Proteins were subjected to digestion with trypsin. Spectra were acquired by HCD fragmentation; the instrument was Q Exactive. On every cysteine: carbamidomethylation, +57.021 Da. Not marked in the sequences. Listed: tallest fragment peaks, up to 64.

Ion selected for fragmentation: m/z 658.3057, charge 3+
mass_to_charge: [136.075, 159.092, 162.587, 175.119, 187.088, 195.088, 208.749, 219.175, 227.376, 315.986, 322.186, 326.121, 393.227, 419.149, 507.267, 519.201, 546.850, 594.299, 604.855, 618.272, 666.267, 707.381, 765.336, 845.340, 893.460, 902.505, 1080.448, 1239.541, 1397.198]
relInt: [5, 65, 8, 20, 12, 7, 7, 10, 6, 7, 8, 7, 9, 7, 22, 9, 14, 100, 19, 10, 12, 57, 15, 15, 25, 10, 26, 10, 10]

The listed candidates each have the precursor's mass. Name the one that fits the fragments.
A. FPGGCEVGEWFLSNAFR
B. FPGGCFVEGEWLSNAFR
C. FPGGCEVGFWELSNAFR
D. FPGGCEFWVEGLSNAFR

B.

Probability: 99%
Matched peaks: immonium W = 159.09, y1+ = 175.12, y2+ = 322.19, y3+ = 393.23, y4+ = 507.27, b5+ = 519.20, y5+ = 594.30, int PGGCFV = 618.27, b6+ = 666.27, y6+ = 707.38, b7+ = 765.34, y7+ = 893.46, b10+ = 1080.45